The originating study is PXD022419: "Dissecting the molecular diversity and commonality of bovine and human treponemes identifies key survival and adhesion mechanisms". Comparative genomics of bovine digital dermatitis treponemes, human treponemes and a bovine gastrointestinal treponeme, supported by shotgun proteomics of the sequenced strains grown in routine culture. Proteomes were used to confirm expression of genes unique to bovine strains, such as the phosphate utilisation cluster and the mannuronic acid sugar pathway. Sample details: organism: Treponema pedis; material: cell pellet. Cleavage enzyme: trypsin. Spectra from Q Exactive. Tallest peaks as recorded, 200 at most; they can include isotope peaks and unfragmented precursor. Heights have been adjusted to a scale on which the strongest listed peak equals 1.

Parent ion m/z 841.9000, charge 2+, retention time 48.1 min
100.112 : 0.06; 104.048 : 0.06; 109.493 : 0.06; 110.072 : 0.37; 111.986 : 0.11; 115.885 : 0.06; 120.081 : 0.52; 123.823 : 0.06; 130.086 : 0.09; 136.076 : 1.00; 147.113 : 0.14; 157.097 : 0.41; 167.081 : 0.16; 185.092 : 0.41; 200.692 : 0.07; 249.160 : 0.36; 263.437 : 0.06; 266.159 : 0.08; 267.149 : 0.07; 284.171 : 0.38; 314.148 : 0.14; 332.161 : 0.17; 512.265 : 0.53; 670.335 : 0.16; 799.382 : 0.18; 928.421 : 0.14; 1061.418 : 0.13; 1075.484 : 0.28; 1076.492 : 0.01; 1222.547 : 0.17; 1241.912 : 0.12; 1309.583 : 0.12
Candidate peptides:
1. LYPSFFEEGTPMHK	almost certain
Theoretical neutral mass: 1681.7810 Da | Share of listed intensity explained: 88% | Bonds covered: 9 of 13 | Protein: (Fe-S)-binding protein (TPE_1245, S5ZU81) | Residues: 561-574 | Observed mass: 1681.785 Da | Order not fixed by the main ion series: L1-P3, G9-T10, P11-M12
Peak assignments:
* 147.113 = y1
* 284.171 = y2
* 512.265 = y4
* 670.335 = y6
* 799.382 = y7
* 928.421 = y8
* 1075.484 = y9
* 1222.547 = y10
* 1309.583 = y11
* 130.086 = y1-NH3
* 266.159 = y2-H2O
* 267.149 = y2-NH3
* 249.160 = a2
* 157.097 = int(PS-CO)
* 167.081 = int(PS-H2O)
* 185.092 = int(PS)
* 314.148 = int(PSF-H2O)
* 332.161 = int(PSF)
* 110.072 = imm(H)
* 120.081 = imm(F)
* 136.076 = imm(Y)
* 1076.492 = y9 isotope